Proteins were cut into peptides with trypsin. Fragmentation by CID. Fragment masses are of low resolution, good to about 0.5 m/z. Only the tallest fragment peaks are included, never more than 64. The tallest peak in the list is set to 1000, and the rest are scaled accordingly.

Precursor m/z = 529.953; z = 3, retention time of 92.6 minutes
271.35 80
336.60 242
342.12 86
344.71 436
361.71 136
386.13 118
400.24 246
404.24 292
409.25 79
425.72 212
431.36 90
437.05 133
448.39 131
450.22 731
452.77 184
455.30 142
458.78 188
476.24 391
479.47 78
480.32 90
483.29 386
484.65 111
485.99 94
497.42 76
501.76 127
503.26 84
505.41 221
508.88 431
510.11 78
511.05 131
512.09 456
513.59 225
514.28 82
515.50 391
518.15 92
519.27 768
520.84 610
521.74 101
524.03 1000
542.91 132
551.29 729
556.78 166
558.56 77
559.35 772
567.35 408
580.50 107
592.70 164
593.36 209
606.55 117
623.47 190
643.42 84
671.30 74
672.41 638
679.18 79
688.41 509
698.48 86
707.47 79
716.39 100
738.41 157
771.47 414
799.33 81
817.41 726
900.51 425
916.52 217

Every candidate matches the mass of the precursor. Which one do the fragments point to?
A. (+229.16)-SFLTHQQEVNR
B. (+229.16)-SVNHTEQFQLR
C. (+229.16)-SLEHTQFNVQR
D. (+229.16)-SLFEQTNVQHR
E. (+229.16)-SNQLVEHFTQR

Chosen: E ((+229.16)-SNQLVEHFTQR). Ion matches (b and y): 2 for A, 2 for B, 5 for C, 1 for D and 18 for E.

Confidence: 99%
Peak identities: y5++ 344.71; y3 404.24; y6++ 409.25; b2 431.36; y7++ 458.78; y8++ 515.50; b7++ 519.27; precursor-H2O+++ 524.03; y4 551.29; b3 559.35; b9++ 643.42; y5-NH3 671.30; b4 672.41; y5 688.41; b10-H2O++ 698.48; b10++ 707.47; b5 771.47; y6 817.41; b6 900.51; y7 916.52